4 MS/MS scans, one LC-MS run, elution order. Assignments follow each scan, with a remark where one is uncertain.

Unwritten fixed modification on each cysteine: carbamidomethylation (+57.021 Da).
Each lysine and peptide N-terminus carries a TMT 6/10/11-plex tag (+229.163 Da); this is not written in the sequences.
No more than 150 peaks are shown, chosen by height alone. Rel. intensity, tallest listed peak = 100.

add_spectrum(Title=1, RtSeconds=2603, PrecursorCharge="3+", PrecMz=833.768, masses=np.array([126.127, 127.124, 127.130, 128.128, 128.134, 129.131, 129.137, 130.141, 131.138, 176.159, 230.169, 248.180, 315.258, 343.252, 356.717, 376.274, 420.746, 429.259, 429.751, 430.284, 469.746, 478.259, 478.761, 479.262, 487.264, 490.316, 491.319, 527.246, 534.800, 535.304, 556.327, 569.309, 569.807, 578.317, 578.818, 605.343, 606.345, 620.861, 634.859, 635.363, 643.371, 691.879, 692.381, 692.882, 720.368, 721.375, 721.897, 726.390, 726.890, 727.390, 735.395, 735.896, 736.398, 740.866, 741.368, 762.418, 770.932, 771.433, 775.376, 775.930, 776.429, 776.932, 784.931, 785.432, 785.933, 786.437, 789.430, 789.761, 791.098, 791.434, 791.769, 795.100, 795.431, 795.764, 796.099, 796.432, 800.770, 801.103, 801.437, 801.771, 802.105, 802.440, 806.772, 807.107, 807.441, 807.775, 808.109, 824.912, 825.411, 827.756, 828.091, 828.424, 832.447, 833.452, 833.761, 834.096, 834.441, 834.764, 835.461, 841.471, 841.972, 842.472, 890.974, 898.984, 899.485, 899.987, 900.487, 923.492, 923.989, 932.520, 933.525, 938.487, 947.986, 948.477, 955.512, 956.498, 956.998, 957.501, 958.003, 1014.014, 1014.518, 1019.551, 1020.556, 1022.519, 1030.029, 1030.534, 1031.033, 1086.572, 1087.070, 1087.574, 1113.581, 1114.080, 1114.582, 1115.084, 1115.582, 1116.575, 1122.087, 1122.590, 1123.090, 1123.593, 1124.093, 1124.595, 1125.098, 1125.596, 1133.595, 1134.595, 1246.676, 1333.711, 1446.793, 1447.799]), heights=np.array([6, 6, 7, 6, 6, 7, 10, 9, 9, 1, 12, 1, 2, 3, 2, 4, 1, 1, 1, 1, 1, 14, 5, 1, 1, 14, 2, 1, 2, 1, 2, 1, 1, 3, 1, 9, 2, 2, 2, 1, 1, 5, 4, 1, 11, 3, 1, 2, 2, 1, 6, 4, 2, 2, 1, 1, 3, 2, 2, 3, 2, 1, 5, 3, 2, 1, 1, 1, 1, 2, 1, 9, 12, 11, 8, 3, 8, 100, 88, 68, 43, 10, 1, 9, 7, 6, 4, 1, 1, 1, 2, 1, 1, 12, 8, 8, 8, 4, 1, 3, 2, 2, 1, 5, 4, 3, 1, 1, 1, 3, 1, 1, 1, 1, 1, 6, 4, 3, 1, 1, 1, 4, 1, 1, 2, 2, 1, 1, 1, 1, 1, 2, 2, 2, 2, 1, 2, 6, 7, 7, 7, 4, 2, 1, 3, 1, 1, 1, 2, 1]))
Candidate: LSGS(ph)RQDLSLNSVLDDNK (tentative) or LS(ph)GSRQDLSLNSVLDDNK (tentative)
These differ only in where the modification sits.
Organism: Danio rerio
Marked peaks for the first candidate: 376.27 = y1+, 490.32 = y2+, 605.34 = y3+, 720.37 = y4+, 932.52 = y6+, 1019.55 = y7+, 1133.60 = y8+, 1246.68 = y9+, 1333.71 = y10+, 1446.79 = y11+, 923.49 = y14++, 343.25 = b1+, 430.28 = b2+, 527.25 = b7++, 740.87 = b11++, 1030.03 = y17-H3PO4++, 556.33 = b4-H3PO4+, 356.72 = b5-H3PO4++, 420.75 = b6-H3PO4++, 955.51 = b7-H3PO4+, 478.26 = b7-H3PO4++, 534.80 = b8-H3PO4++, 578.32 = b9-H3PO4++, 634.86 = b10-H3PO4++, 691.88 = b11-H3PO4++, 735.40 = b12-H3PO4++, 775.38 = b12-H2O++, 784.93 = b13-H3PO4++, 824.91 = b13-H2O++, 841.47 = b14-H3PO4++, 898.98 = b15-H3PO4++, 956.50 = b16-H3PO4++, 315.26 = a1+, 801.10 = precursor-H3PO4+++, 827.76 = precursor-H2O+++, 828.09 = precursor-NH3+++, 833.76 = precursor+++, 230.17 = intact tag, 126.13 = tag reporter, 127.12 = tag reporter, 127.13 = tag reporter, 128.13 = tag reporter, 128.13 = tag reporter, 129.13 = tag reporter, 129.14 = tag reporter, 130.14 = tag reporter, 131.14 = tag reporter, 478.76 = b7-H3PO4++ 13C, 479.26 = b7-H3PO4++ 13C2, 491.32 = y2+ 13C, 535.30 = b8-H3PO4++ 13C, 578.82 = b9-H3PO4++ 13C, 606.35 = y3+ 13C, 635.36 = b10-H3PO4++ 13C, 692.38 = b11-H3PO4++ 13C, 692.88 = b11-H3PO4++ 13C2, 721.38 = y4+ 13C, 735.90 = b12-H3PO4++ 13C, 736.40 = b12-H3PO4++ 13C2, 741.37 = b11++ 13C, 785.43 = b13-H3PO4++ 13C, 785.93 = b13-H3PO4++ 13C2, 786.44 = b13-H3PO4++ 13C3, 801.44 = precursor-H3PO4+++ 13C, 801.77 = precursor-H3PO4+++ 13C2, 802.11 = precursor-H3PO4+++ 13C3, 825.41 = b13-H2O++ 13C, 828.42 = precursor-NH3+++ 13C, 834.10 = precursor+++ 13C, 841.97 = b14-H3PO4++ 13C, 842.47 = b14-H3PO4++ 13C2, 899.49 = b15-H3PO4++ 13C, 899.99 = b15-H3PO4++ 13C2, 900.49 = b15-H3PO4++ 13C3, 923.99 = y14++ 13C, 933.53 = y6+ 13C, 957.00 = b16-H3PO4++ 13C, 957.50 = b16-H3PO4++ 13C2, 958.00 = b16-H3PO4++ 13C3, 1020.56 = y7+ 13C, 1030.53 = y17-H3PO4++ 13C, 1031.03 = y17-H3PO4++ 13C2, 1134.60 = y8+ 13C, 1447.80 = y11+ 13C

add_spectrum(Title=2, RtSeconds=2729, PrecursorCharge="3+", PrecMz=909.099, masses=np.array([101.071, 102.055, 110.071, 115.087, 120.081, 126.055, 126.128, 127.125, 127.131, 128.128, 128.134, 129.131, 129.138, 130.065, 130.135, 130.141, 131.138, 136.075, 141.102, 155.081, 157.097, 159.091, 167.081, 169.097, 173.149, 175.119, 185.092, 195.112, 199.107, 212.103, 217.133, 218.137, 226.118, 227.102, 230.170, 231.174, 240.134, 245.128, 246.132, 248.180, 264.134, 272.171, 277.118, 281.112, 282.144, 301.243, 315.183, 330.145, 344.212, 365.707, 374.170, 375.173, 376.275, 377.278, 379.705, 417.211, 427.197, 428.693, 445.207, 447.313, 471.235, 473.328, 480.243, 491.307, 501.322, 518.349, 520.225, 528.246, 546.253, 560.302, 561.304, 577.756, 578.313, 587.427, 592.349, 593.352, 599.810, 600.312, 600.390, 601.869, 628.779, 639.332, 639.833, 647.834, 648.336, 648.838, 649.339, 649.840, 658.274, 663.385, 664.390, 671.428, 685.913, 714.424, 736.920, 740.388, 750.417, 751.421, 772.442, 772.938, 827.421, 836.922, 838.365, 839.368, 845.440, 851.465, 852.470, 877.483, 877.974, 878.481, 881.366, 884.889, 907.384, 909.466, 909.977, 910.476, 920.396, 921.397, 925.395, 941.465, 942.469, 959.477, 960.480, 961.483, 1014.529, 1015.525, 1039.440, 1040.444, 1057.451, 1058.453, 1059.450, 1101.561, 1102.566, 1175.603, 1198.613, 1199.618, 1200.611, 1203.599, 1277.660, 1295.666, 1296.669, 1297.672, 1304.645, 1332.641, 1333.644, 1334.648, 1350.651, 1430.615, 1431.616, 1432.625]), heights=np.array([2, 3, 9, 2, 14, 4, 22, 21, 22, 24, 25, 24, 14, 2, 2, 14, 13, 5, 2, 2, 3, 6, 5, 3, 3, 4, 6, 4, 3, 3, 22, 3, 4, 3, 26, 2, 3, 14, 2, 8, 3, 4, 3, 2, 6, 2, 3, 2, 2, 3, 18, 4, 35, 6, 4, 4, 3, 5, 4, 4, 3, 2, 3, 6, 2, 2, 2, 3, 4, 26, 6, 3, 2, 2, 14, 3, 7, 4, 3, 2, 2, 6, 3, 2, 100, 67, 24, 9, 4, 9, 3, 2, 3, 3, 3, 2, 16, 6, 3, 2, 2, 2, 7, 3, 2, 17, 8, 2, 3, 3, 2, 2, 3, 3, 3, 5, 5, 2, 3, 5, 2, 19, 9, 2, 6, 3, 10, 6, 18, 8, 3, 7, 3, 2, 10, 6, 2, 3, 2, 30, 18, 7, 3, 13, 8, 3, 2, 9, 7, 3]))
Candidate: GGFS(ph)PTSNPFEPPSYTSATDK (confident)
Mods: phosphorylation on S4
Cleavages seen: 12 of 20
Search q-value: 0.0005
Organism: Danio rerio
Marked peaks: 376.28 = y1+, 592.35 = y3+, 663.39 = y4+, 750.42 = y5+, 851.47 = y6+, 1014.53 = y7+, 1101.56 = y8+, 1198.61 = y9+, 599.81 = y9++, 1295.67 = y10+, 648.34 = y10++, 344.21 = b2+, 658.27 = b4+, 1057.45 = b8+, 1430.62 = b11+, 1277.66 = y10-H2O+, 639.33 = y10-H2O++, 560.30 = b4-H3PO4+, 838.37 = b6-H2O+, 845.44 = b7-H3PO4+, 925.40 = b7-H2O+, 959.48 = b8-H3PO4+, 1039.44 = b8-H2O+, 1203.60 = b10-H3PO4+, 1332.64 = b11-H3PO4+, 157.10 = int(PS-CO), 167.08 = int(PS-H2O), 185.09 = int(PS), 195.11 = int(PP), 199.11 = int(PT), 212.10 = int(NP), 217.13 = int(PF-CO), 227.10 = int(EP), 245.13 = int(PF), 264.13 = int(PPS-H2O), 277.12 = int(FE), 282.14 = int(PPS), 374.17 = int(PFE), 445.21 = int(PPSY), 546.25 = int(PPSYT), 102.06 = imm. E, 120.08 = imm. F, 136.08 = imm. Y, 230.17 = intact tag, 126.13 = tag reporter, 127.13 = tag reporter, 127.13 = tag reporter, 128.13 = tag reporter, 128.13 = tag reporter, 129.13 = tag reporter, 129.14 = tag reporter, 130.14 = tag reporter, 130.14 = tag reporter, 131.14 = tag reporter, 218.14 = int(PF-CO) 13C, 231.17 = intact tag 13C, 246.13 = int(PF) 13C, 375.17 = int(PFE) 13C, 377.28 = y1+ 13C, 561.30 = b4-H3PO4+ 13C, 593.35 = y3+ 13C, 600.31 = y9++ 13C, 639.83 = y10-H2O++ 13C, 648.84 = y10++ 13C, 649.34 = y10++ 13C2, 649.84 = y10++ 13C3, 664.39 = y4+ 13C, 751.42 = y5+ 13C, 839.37 = b6-H2O+ 13C, 852.47 = y6+ 13C, 960.48 = b8-H3PO4+ 13C, 961.48 = b8-H3PO4+ 13C2, 1015.53 = y7+ 13C, 1040.44 = b8-H2O+ 13C, 1058.45 = b8+ 13C, 1059.45 = b8+ 13C2, 1102.57 = y8+ 13C, 1199.62 = y9+ 13C, 1200.61 = y9+ 13C2, 1296.67 = y10+ 13C, 1297.67 = y10+ 13C2, 1333.64 = b11-H3PO4+ 13C, 1334.65 = b11-H3PO4+ 13C2, 1431.62 = b11+ 13C, 1432.63 = b11+ 13C2

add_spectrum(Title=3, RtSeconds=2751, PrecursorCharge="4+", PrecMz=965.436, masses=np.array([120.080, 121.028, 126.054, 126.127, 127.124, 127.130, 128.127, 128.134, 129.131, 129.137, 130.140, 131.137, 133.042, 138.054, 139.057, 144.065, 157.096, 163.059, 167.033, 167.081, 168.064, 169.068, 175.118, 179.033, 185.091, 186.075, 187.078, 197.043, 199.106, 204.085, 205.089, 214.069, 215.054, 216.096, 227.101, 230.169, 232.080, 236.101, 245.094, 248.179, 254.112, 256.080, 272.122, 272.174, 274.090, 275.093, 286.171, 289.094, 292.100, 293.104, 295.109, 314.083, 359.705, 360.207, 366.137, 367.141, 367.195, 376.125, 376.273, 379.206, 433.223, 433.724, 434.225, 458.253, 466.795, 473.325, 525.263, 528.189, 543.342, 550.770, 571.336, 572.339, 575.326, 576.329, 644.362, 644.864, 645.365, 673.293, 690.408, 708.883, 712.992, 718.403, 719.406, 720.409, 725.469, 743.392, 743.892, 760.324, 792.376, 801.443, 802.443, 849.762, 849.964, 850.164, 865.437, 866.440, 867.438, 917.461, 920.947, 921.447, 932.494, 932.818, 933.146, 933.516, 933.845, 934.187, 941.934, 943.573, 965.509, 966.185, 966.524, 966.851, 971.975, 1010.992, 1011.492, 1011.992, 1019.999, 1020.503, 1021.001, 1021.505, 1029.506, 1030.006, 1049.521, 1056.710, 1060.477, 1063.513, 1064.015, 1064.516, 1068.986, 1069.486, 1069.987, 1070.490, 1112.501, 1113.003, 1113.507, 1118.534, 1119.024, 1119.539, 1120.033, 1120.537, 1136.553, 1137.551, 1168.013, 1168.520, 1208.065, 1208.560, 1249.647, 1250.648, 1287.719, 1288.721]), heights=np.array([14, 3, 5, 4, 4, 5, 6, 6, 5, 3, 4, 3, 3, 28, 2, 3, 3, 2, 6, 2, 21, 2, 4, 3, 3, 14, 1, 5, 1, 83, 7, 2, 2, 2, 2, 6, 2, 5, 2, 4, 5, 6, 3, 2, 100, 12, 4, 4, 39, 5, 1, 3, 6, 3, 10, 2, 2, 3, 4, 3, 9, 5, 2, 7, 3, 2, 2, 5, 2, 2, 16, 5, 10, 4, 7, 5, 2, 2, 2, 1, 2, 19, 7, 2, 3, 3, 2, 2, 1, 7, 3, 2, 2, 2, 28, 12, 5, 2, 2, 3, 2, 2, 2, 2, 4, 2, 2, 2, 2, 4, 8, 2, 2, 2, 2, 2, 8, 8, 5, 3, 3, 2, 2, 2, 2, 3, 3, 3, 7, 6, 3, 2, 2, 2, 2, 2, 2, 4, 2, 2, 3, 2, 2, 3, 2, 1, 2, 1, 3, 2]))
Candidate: NNIFM(ox)PSSLCQSPTGNS(ph)DS(ph)EPEEKPVGFR (tentative) or NNIFM(ox)PSSLCQSPT(ph)GNSDS(ph)EPEEKPVGFR (doubtful) or NNIFM(ox)PSSLCQS(ph)PTGNSDS(ph)EPEEKPVGFR (doubtful)
These differ only in where the modification sits.
Organism: Danio rerio
Marked peaks for the first candidate: 175.12 = y1+, 379.21 = y3+, 575.33 = y5+, 466.80 = y6++, 1287.72 = y9+, 644.36 = y9++, 708.88 = y10++, 792.38 = y11++, 458.25 = b2+, 571.34 = b3+, 718.40 = b4+, 865.44 = b5+, 1049.52 = b7+, 1136.55 = b8+, 1249.65 = b9+, 743.39 = y11-H3PO4++, 1068.99 = y17-H3PO4++, 1112.50 = y18-H3PO4++, 801.44 = b5-CH4SO+, 1118.53 = b8-H2O+, 543.34 = a3+, 690.41 = a4+, 254.11 = int(PSS-H2O), 272.12 = int(PSS), 376.13 = int(CQS), 673.29 = int(PSSLCQ), 120.08 = imm. F, 133.04 = imm. C(cam), 230.17 = intact tag, 126.13 = tag reporter, 127.12 = tag reporter, 127.13 = tag reporter, 128.13 = tag reporter, 128.13 = tag reporter, 129.13 = tag reporter, 129.14 = tag reporter, 130.14 = tag reporter, 131.14 = tag reporter, 572.34 = b3+ 13C, 576.33 = y5+ 13C, 644.86 = y9++ 13C, 645.37 = y9++ 13C2, 719.41 = b4+ 13C, 720.41 = b4+ 13C2, 743.89 = y11-H3PO4++ 13C, 802.44 = b5-CH4SO+ 13C, 866.44 = b5+ 13C, 867.44 = b5+ 13C2, 1069.49 = y17-H3PO4++ 13C, 1069.99 = y17-H3PO4++ 13C2, 1070.49 = y17-H3PO4++ 13C3, 1113.00 = y18-H3PO4++ 13C, 1113.51 = y18-H3PO4++ 13C2, 1137.55 = b8+ 13C, 1250.65 = b9+ 13C, 1288.72 = y9+ 13C

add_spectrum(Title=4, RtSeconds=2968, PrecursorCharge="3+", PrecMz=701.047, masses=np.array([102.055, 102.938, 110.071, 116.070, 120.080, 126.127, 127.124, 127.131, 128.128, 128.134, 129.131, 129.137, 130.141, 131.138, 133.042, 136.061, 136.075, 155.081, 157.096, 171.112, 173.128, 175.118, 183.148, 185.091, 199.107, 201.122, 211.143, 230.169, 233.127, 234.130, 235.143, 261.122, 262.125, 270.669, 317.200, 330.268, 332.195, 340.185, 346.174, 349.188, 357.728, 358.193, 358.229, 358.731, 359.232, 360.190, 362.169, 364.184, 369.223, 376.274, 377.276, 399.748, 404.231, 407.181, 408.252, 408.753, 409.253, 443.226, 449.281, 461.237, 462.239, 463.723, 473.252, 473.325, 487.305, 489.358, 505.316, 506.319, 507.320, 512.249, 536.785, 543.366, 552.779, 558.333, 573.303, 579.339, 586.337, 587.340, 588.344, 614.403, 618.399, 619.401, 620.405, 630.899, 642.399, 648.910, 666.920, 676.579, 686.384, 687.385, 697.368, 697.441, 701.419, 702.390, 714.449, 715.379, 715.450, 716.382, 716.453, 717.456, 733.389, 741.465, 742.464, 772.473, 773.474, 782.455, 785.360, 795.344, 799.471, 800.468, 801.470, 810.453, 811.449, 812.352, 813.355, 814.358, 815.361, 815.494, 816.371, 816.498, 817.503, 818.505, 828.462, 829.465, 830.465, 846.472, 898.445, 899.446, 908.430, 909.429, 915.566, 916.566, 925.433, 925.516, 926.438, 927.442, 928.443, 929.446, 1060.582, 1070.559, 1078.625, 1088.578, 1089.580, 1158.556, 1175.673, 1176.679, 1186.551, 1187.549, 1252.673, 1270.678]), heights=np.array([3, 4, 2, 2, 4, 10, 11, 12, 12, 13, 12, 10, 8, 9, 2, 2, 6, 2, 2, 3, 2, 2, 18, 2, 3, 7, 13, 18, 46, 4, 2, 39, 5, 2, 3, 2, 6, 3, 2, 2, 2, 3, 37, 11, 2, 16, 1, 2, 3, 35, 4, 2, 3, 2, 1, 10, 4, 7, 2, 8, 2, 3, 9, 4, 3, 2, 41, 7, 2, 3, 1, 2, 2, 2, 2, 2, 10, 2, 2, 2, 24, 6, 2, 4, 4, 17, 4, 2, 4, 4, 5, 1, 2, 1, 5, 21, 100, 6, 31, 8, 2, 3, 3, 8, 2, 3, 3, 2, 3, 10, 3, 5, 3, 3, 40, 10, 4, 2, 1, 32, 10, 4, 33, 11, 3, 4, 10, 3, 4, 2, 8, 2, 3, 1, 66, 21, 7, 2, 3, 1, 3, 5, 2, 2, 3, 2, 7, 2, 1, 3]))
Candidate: SSS(ph)LELPYVTPLEK (fairly confident)
Mods: phosphorylation on S3
Cleavages seen: 11 of 13
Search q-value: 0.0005
Organism: Danio rerio
Marked peaks: 376.27 = y1+, 505.32 = y2+, 618.40 = y3+, 715.45 = y4+, 358.23 = y4++, 816.50 = y5+, 408.75 = y5++, 915.57 = y6+, 1078.63 = y7+, 1175.67 = y8+, 588.34 = y8++, 317.20 = b1+, 404.23 = b2+, 813.36 = b5+, 926.44 = b6+, 1186.55 = b8+, 487.31 = y2-H2O+, 697.44 = y4-H2O+, 799.47 = y5-NH3+, 399.75 = y5-H2O++, 449.28 = y6-H2O++, 579.34 = y8-H2O++, 473.25 = b3-H3PO4+, 586.34 = b4-H3PO4+, 715.38 = b5-H3PO4+, 795.34 = b5-H2O+, 828.46 = b6-H3PO4+, 908.43 = b6-H2O+, 925.52 = b7-H3PO4+, 1088.58 = b8-H3PO4+, 785.36 = a5+, 898.45 = a6+, 1158.56 = a8+, 171.11 = int(TP-CO), 173.13 = int(VT-CO), 183.15 = int(LP-CO), 199.11 = int(TP), 201.12 = int(VT), 211.14 = int(LP), 233.13 = int(PY-CO), 261.12 = int(PY), 340.19 = int(ELP), 346.17 = int(YVT-H2O), 360.19 = int(PYV), 364.18 = int(YVT), 461.24 = int(PYVT), 102.06 = imm. E, 136.08 = imm. Y, 230.17 = intact tag, 126.13 = tag reporter, 127.12 = tag reporter, 127.13 = tag reporter, 128.13 = tag reporter, 128.13 = tag reporter, 129.13 = tag reporter, 129.14 = tag reporter, 130.14 = tag reporter, 131.14 = tag reporter, 234.13 = int(PY-CO) 13C, 262.13 = int(PY) 13C, 358.73 = y4++ 13C, 359.23 = y4++ 13C2, 377.28 = y1+ 13C, 409.25 = y5++ 13C, 462.24 = int(PYVT) 13C, 506.32 = y2+ 13C, 507.32 = y2+ 13C2, 587.34 = b4-H3PO4+ 13C, 619.40 = y3+ 13C, 620.41 = y3+ 13C2, 716.38 = b5-H3PO4+ 13C, 716.45 = y4+ 13C, 717.46 = y4+ 13C2, 814.36 = b5+ 13C, 815.36 = b5+ 13C2, 816.37 = b5+ 13C3, 817.50 = y5+ 13C, 818.51 = y5+ 13C2, 829.47 = b6-H3PO4+ 13C, 830.47 = b6-H3PO4+ 13C2, 899.45 = a6+ 13C, 909.43 = b6-H2O+ 13C, 916.57 = y6+ 13C, 927.44 = b6+ 13C, 928.44 = b6+ 13C2, 929.45 = b6+ 13C3, 1089.58 = b8-H3PO4+ 13C, 1176.68 = y8+ 13C, 1187.55 = b8+ 13C

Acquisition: The biological material was derived from Danio rerio. The sample: material: liver; extract: IMAC phosphopeptide enrichment; tmt mix: wild type and elovl6 knockout livers. Proteins were subjected to digestion with trypsin. Instrument: Q Exactive Plus (fragmentation by HCD).